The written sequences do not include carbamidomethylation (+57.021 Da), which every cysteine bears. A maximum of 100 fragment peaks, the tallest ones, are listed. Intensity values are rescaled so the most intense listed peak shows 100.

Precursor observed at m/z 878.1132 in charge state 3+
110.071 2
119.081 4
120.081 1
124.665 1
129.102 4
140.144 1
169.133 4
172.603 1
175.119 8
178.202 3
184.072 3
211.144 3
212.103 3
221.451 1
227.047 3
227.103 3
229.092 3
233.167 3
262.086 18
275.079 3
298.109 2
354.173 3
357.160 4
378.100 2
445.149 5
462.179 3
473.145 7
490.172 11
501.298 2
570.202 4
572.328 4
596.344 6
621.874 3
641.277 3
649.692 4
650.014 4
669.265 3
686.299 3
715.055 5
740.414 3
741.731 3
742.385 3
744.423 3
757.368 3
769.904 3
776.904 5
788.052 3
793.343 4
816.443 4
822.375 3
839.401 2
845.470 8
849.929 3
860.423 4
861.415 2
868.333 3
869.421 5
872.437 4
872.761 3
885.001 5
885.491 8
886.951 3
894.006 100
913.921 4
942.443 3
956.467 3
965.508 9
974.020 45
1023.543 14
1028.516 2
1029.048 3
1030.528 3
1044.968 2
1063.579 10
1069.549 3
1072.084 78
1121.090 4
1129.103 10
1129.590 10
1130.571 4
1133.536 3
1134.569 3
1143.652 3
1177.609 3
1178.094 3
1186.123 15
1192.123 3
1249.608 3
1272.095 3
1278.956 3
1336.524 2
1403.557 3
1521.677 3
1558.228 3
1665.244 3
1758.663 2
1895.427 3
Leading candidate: TCNNPVCPPNHVVSLTNNLIGRR, 90%
Precursor mass error: +2.1 ppm; Share of listed intensity explained: 65%; Measured neutral mass: 2631.318 Da
Peak identities: {"110.071": "immonium H", "175.119": "y1+", "212.103": "internal NP", "229.092": "internal NN", "262.086": "b2+", "275.079": "internal CN", "357.160": "internal PVC", "462.179": "a4+", "473.145": "b4-NH3+", "490.172": "b4+", "570.202": "b5-NH3+", "572.328": "y10++", "621.874": "y11++", "669.265": "b6-NH3+", "686.299": "b6+", "845.470": "y15++", "872.437": "prec-NH3+++", "885.001": "y16-H2O++", "885.491": "y16-NH3++", "894.006": "y16++", "965.508": "y17-NH3++", "974.020": "y17++", "1023.543": "y18++", "1063.579": "y19-NH3++", "1072.084": "y19++", "1129.103": "y20++", "1143.652": "y10+", "1177.609": "y21-NH3++", "1186.123": "y21++"}

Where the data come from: The sample: run type: standard. The data were collected using HCD fragmentation. Sample: chemically synthesised peptides.